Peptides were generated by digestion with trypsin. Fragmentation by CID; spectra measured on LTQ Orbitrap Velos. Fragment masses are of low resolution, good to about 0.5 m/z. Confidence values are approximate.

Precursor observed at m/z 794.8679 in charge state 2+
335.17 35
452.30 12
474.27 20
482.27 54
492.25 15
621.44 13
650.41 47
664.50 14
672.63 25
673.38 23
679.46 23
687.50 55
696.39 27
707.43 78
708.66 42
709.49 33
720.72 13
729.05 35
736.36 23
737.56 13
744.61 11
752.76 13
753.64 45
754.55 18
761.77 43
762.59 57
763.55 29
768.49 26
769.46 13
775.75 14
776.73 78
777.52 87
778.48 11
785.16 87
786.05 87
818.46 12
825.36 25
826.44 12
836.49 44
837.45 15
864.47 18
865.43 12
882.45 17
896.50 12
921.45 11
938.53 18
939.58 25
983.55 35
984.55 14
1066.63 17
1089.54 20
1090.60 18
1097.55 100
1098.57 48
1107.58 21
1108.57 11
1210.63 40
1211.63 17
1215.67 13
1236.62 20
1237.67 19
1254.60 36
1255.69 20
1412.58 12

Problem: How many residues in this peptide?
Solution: Number of residues: 15.

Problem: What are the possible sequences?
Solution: GGTYLNM[Oxidation]EGPAFSTK (99%)

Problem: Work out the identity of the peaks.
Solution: 335.17 = y3, 474.27 = b5-18, 482.27 = y4, 492.25 = b5, 650.41 = y6, 687.50 = y12^2, 707.43 = y7, 736.36 = b7-17, 737.56 = b7-17 M+1, 818.46 = y8-18, 836.49 = y8, 837.45 = y8 M+1, 864.47 = b8-18, 882.45 = b8, 921.45 = b9-18, 939.58 = b9, 983.55 = y9, 984.55 = y9 M+1, 1089.54 = b11-18, 1097.55 = y10, 1098.57 = y10 M+1, 1107.58 = b11, 1108.57 = b11 M+1, 1210.63 = y11, 1211.63 = y11 M+1, 1236.62 = b12-18, 1237.67 = b12-18 M+1, 1254.60 = b12, 1255.69 = b12 M+1

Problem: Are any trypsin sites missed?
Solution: The peptide contains none.

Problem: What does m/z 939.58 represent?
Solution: The m/z 939.58 peak is b9, meaning the first 9 residues (GGTYLNMEG), charge 1+.

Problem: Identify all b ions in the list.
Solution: b5, b8, b9, b11 and b12.

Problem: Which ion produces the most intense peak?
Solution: What appears at m/z 1097.55 is y10, namely the last 10 residues (NMEGPAFSTK), charge 1+.